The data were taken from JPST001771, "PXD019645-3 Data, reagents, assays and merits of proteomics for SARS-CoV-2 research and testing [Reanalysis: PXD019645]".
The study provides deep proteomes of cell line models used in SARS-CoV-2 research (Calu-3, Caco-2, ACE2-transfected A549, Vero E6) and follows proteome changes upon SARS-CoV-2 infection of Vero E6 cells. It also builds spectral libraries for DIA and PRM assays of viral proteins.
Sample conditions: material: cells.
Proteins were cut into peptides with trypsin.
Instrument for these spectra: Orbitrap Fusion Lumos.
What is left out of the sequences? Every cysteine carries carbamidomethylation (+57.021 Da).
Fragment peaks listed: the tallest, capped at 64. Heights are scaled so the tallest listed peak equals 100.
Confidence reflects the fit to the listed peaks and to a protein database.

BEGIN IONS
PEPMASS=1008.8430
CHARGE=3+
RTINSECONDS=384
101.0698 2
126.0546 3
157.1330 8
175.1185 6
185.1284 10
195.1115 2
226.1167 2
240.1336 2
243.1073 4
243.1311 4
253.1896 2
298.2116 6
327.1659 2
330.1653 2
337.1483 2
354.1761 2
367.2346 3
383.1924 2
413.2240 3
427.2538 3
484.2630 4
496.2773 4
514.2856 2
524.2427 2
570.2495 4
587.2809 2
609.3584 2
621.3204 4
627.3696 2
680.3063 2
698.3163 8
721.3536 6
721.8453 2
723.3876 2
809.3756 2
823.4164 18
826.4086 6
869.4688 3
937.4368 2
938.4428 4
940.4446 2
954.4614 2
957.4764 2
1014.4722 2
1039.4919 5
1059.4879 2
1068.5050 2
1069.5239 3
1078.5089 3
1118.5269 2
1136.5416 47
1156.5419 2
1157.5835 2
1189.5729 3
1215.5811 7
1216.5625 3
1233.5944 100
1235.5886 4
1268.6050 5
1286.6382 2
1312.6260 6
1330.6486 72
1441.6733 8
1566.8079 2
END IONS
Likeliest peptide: ALIESLNQKPQTAGDQPPPTDTTHATHR (99%)
Formula: C128H206N40O45 | Calculated monoisotopic mass: 3023.5061 Da | Mass error: +0.4 ppm | Bond coverage: 18 of 27 | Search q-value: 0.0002
Peaks accounted for:
101.0698	imm(Q)
157.1330	a(2)
175.1185	y(1)
185.1284	b(2)
195.1115	internal PP
226.1167	internal PQ
243.1073	internal NQ
243.1311	internal IE
298.2116	b(3)
327.1659	internal PQT
330.1653	internal IES
413.2240	y(3)
427.2538	b(4)
484.2630	y(4)
496.2773	b(5)-H2O
514.2856	b(5)
570.2495	internal PQTAGD
609.3584	b(6)-H2O
621.3204	y(5)
627.3696	b(6)
823.4164	y(7)
869.4688	b(8)
938.4428	y(8)
1014.4722	y(19)(2+)
1039.4919	y(9)
1069.5239	y(20)-H2O(2+)
1118.5269	y(10)-H2O
1136.5416	y(10)
1215.5811	y(11)-H2O
1216.5625	y(11)-NH3
1233.5944	y(11)
1312.6260	y(12)-H2O
1330.6486	y(12)
1441.6733	y(13)-NH3
1566.8079	b(15)